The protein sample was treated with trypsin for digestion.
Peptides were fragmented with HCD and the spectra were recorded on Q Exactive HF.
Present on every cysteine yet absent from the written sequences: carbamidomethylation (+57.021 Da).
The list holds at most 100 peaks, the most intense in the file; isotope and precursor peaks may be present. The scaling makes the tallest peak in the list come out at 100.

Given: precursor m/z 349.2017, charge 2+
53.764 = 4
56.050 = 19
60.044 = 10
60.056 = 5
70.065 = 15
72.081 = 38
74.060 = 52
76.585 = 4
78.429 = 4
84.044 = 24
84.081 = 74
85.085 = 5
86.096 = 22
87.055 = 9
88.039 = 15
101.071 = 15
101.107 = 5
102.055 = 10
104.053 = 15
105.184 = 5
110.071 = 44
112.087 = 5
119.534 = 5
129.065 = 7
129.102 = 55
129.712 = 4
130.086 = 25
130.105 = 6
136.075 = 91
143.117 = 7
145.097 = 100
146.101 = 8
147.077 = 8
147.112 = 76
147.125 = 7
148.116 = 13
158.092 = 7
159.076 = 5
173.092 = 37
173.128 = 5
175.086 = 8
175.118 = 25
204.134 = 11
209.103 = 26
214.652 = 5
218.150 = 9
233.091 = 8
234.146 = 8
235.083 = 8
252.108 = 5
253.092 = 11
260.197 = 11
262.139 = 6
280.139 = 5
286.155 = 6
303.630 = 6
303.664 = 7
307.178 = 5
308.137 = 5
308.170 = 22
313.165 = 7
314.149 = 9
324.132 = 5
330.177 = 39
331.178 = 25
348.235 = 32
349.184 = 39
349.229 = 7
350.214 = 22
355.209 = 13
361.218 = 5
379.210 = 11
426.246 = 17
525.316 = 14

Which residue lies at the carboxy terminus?
K = lysine.

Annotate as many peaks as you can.
147.112: y1; 218.150: y2; 355.209: y3; 426.246: y4; 525.316: y5; 173.092: b2; 129.102: y1-18; 130.086: y1-17; 74.060: a1; 145.097: a2; 280.139: AHA internal; 308.170: VAH internal; 379.210: AVAH internal; 72.081: V immonium; 84.081: K-17 immonium; 101.107: K immonium; 110.071: H immonium; 85.085: K-17 immonium iso1; 130.105: y1-18 iso1; 146.101: a2 iso1; 148.116: y1 iso1

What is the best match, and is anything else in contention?
1. TAVAHAK (0.99)